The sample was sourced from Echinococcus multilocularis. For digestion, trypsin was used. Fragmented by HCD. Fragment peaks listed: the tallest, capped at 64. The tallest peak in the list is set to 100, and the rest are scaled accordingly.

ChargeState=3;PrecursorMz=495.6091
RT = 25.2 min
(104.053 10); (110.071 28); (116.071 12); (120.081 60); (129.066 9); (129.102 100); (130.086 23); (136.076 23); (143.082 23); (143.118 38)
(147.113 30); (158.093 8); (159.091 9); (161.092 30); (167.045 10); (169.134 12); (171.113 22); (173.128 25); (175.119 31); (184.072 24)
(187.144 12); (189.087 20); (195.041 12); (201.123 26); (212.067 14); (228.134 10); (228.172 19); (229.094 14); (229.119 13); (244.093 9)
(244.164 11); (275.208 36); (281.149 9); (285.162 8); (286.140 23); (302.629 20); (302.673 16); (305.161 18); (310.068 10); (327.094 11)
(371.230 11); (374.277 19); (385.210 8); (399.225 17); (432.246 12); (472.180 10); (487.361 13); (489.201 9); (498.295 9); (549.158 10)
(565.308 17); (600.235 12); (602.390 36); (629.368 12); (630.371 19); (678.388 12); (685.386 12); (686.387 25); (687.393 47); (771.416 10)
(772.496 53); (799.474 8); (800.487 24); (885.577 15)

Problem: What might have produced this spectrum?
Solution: NNDQQIGIDIVKK
Estimated probability: 99%

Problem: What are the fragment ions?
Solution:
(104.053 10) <unknown>; (110.071 28) <unknown>; (116.071 12) <unknown>; (120.081 60) <unknown>; (129.066 9) <unknown>; (129.102 100) <y1-H2O>; (130.086 23) <y1-NH3>; (136.076 23) <unknown>; (143.082 23) <unknown>; (143.118 38) <unknown>
(147.113 30) <y1>; (158.093 8) <unknown>; (159.091 9) <unknown>; (161.092 30) <unknown>; (167.045 10) <unknown>; (169.134 12) <unknown>; (171.113 22) <unknown>; (173.128 25) <unknown>; (175.119 31) <unknown>; (184.072 24) <unknown>
(187.144 12) <unknown>; (189.087 20) <unknown>; (195.041 12) <unknown>; (201.123 26) <unknown>; (212.067 14) <b2-NH3>; (228.134 10) <unknown>; (228.172 19) <unknown>; (229.094 14) <b2>; (229.119 13) <unknown>; (244.093 9) <unknown>
(244.164 11) <unknown>; (275.208 36) <y2>; (281.149 9) <unknown>; (285.162 8) <unknown>; (286.140 23) <internal GID>; (302.629 20) <unknown>; (302.673 16) <unknown>; (305.161 18) <unknown>; (310.068 10) <unknown>; (327.094 11) <b3-NH3>
(371.230 11) <unknown>; (374.277 19) <y3>; (385.210 8) <unknown>; (399.225 17) <internal IGID>; (432.246 12) <unknown>; (472.180 10) <b4>; (487.361 13) <y4>; (489.201 9) <unknown>; (498.295 9) <unknown>; (549.158 10) <unknown>
(565.308 17) <unknown>; (600.235 12) <b5>; (602.390 36) <y5>; (629.368 12) <unknown>; (630.371 19) <unknown>; (678.388 12) <unknown>; (685.386 12) <unknown>; (686.387 25) <unknown>; (687.393 47) <unknown>; (771.416 10) <unknown>
(772.496 53) <y7>; (799.474 8) <unknown>; (800.487 24) <unknown>; (885.577 15) <y8>

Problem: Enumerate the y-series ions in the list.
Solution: y1, y2, y3, y4, y5, y7 and y8.

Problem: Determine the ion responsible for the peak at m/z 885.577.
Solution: m/z 885.577 corresponds to y8, i.e. the last 8 residues (IGIDIVKK), charge 1+.

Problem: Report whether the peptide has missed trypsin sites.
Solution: 1 missed: after K12.